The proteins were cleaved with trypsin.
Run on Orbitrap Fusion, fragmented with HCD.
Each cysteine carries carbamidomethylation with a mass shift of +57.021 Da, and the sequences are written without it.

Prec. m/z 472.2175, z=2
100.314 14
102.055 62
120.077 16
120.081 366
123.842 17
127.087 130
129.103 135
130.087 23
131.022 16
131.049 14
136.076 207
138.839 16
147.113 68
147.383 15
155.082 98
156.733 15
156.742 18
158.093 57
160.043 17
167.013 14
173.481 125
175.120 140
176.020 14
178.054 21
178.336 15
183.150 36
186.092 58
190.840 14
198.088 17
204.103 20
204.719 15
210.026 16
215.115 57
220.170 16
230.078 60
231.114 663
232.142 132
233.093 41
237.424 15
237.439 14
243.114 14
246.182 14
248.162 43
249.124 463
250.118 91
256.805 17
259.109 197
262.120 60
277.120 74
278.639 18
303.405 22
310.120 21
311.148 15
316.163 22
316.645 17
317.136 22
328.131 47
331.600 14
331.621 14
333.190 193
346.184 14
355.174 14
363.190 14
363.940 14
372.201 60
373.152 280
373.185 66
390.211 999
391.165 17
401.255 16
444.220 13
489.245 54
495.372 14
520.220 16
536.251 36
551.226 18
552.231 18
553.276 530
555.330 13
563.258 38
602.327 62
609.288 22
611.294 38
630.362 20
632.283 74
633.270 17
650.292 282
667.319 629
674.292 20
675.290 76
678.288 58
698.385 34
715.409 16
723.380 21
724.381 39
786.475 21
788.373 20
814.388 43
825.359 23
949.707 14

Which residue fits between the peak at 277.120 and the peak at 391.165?
Peak-to-peak difference 114.045; matches asparagine (N), residue mass 114.043.

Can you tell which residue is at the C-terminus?
R, arginine.

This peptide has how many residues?
It has 8 residues.

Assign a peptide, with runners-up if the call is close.
* EFNYGTGR, 99%

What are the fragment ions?
175.120: y1
232.142: y2
333.190: y3
390.211: y4
553.276: y5
667.319: y6
814.388: y7
277.120: b2
391.165: b3
158.093: y1-NH3
215.115: y2-NH3
316.163: y3-NH3
372.201: y4-H2O
373.185: y4-NH3
536.251: y5-NH3
650.292: y6-NH3
259.109: b2-H2O
373.152: b3-H2O
102.055: a1
249.124: a2
262.120: internal-FN
120.081: immonium F
136.076: immonium Y

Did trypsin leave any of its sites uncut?
No.

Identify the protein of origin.
Small ribosomal subunit protein uS9 (rpsI, Q728T3), residues 4 to 11.

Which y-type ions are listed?
y1, y2, y3, y4, y5, y6 and y7.

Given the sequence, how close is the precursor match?
By calculation the m/z is 472.2170, which means an error of +1.0 ppm.